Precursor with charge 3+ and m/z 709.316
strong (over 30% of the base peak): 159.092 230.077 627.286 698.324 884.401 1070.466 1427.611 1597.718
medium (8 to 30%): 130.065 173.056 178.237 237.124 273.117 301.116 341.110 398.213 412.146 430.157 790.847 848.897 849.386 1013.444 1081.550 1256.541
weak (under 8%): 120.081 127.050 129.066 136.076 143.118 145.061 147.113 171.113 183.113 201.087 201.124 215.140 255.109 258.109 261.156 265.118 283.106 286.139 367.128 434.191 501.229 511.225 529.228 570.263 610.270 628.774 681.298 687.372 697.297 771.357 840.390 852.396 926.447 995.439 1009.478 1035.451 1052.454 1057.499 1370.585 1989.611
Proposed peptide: N[+0.9840]GGAEVGLGNWGEWAGGDHNK, very strong, 98%
Modified residues: deamidation on N1
Formula: C91H128N28O32
Calculated monoisotopic mass: 2124.9249 Da
Matched intensity: 80%
Backbone bonds with an ion: 17 of 20
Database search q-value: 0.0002
Protein's organism: Trichoplusia ni
Interpreted peaks: 1070.466 (y10); 627.286 (y6); 698.324 (y7); 884.401 (y8); 1427.611 (y13); 159.092 (immonium W); 230.077 (b3); 1597.718 (y15); 1256.541 (y11); 430.157 (b5); 1013.444 (y9); 398.213 (y3); 173.056 (b2); 301.116 (b4); 790.847 (y15-NH3^2); 412.146 (b5-H2O); 848.897 (y16^2); 1052.454 (y10-H2O); 995.439 (y9-H2O); 261.156 (y2); 628.774 (y11^2); 840.390 (y16-NH3^2); 145.061 (a2); 129.066 (internal GA); 258.109 (internal GAE); 143.118 (internal GL-CO); 434.191 (y8-NH3^2); 171.113 (internal GL); 570.263 (y5); 201.087 (internal AE); 147.113 (y1); 283.106 (b4-H2O); 286.139 (internal EVG); 529.228 (b6); 1370.585 (y12); 501.229 (a6); 681.298 (y7-NH3)

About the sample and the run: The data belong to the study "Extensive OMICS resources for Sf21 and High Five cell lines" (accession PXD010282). The study's record names Spodoptera frugiperda and Trichoplusia ni. Protein digestion was performed with trypsin. Note that fragments of known charge are reported as if singly charged.